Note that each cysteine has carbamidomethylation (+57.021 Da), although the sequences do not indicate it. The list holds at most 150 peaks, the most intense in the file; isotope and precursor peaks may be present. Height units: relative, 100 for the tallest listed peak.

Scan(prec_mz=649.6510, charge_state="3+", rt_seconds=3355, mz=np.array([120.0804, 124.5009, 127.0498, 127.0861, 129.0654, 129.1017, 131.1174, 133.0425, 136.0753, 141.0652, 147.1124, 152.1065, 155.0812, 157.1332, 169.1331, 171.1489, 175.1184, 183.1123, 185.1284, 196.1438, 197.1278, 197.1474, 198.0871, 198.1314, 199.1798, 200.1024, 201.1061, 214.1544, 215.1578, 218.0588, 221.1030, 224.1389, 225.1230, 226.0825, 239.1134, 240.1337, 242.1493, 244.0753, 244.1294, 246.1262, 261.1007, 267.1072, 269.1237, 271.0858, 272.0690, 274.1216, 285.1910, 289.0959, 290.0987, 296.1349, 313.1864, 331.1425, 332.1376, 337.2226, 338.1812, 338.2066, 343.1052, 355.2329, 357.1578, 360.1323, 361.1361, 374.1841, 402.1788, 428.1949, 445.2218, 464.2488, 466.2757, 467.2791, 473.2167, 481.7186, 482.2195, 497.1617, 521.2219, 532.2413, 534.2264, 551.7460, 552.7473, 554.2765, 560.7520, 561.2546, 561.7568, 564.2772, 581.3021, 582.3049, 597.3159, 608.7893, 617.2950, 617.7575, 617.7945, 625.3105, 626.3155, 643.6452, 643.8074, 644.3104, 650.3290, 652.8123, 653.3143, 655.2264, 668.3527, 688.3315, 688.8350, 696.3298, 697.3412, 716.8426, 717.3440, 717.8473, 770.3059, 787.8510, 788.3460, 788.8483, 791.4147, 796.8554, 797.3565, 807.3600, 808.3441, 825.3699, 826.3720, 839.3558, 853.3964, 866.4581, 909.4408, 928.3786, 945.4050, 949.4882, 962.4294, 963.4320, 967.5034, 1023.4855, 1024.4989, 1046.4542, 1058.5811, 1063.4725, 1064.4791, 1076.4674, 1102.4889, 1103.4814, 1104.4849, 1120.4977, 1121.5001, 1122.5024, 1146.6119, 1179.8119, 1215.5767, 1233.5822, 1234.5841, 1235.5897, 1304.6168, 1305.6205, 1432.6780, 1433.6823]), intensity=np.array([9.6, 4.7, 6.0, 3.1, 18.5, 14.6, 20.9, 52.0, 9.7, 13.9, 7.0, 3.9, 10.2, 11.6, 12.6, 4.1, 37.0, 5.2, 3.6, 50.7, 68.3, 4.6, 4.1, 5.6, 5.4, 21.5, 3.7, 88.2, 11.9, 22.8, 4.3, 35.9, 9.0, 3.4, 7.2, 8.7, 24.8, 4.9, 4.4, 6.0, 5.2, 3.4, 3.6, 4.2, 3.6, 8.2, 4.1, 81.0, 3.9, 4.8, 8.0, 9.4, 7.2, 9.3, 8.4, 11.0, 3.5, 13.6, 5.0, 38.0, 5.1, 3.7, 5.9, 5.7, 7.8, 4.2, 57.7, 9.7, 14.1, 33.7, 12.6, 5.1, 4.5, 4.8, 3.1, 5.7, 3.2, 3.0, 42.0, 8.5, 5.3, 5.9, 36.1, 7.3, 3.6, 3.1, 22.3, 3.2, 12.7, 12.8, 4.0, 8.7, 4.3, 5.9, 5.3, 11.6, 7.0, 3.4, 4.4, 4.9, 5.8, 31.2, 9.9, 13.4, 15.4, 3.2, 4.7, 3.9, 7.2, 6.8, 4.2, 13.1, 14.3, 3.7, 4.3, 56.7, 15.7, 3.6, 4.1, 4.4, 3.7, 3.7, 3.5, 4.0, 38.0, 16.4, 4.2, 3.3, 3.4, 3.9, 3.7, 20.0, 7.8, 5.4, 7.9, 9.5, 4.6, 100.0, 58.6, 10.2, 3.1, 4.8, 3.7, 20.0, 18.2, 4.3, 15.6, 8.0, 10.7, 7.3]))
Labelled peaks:
y1 +R 175.1184
y2 +Y 338.1812
y3 +K 466.2757
y4 +D 581.3021
y5 +D 696.3298
y6 +E 825.3699
y7 +H 962.4294
y7(2+) 481.7186
y8 +T 1063.4725
y8(2+) 532.2413
y9 +G 1120.4977
y9(2+) 560.7520
y10 +I 1233.5822
y10(2+) 617.2950
y11 +A 1304.6168
y11(2+) 652.8123
y12(2+) +A 688.3315
y13 +G 1432.6780
y13(2+) 716.8426
y14(2+) +C 796.8554
y15(2+) +L 853.3964
b2 +QL 242.1493
b3 +L 355.2329
y4-17 564.2772
y6-18 807.3600
y6-17 808.3441
y7-17 945.4050
y8-17 1046.4542
y9-18 1102.4889
y9-17 1103.4814
y9-18(2+) 551.7460
y10-18 1215.5767
y11-18(2+) 643.8074
y14-18(2+) 787.8510
y14-17(2+) 788.3460
b2-18 224.1389
b2-17 225.1230
b3-18 337.2226
b3-17 338.2066
b5-18 554.2765
b6-18 625.3105
b9-18 866.4581
b10-18 967.5034
a2 214.1544
parent-18(3+) 643.6452
int(GA) 129.0654
int(AI-28) 157.1332
int(AI) 185.1284
int(GAA) 200.1024
int(CG) 218.0588
int(TH-18) 221.1030
int(TH) 239.1134
int(DK) 244.1294
int(LC-28) 246.1262
int(HE) 267.1072
int(LC) 274.1216
int(CGA) 289.0959
int(GTH) 296.1349
int(GAAI) 313.1864
int(LCG) 331.1425
int(CGAA) 360.1323
int(LCGA) 402.1788
int(HEDD) 497.1617
C(cam) immonium 133.0425
Y immonium 136.0753
int(GAA) iso1 201.1061
a2 iso1 215.1578
int(CGA) iso1 290.0987
int(CGAA) iso1 361.1361
y3 iso1 467.2791
y7(2+) iso1 482.2195
y9(2+) iso1 561.2546
y9(2+) iso2 561.7568
y4 iso1 582.3049
y10(2+) iso1 617.7945
b6-18 iso1 626.3155
y11-18(2+) iso1 644.3104
y11(2+) iso1 653.3143
y12(2+) iso1 688.8350
y13(2+) iso1 717.3440
y13(2+) iso2 717.8473
y14-17(2+) iso1 788.8483
y14(2+) iso1 797.3565
y6 iso1 826.3720
y7 iso1 963.4320
y8 iso1 1064.4791
y9-17 iso1 1104.4849
y9 iso1 1121.5001
y9 iso2 1122.5024
y10 iso1 1234.5841
y10 iso2 1235.5897
y11 iso1 1305.6205
y13 iso1 1433.6823
Peptide candidates: {"QLLCGAAIGTHEDDKYR": "confident"}
Modified residues: only the fixed ones
Cleavages seen: 15 of 16
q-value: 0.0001
Protein: Inosine-5'-monophosphate dehydrogenase 2 (IMPDH2, P12268)
Protein positions: 243-259
Organism: Homo sapiens
Neutral mass: 1945.931 Da
Order taken from the database: Q1-L2

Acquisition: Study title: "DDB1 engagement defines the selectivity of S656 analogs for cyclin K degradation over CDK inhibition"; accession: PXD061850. Organism: Homo sapiens. The sample: strain: OCI-AML5; material: cells. The enzyme used for digestion was trypsin. The peptide ions were fragmented by HCD; the mass spectrometer was Q Exactive HF.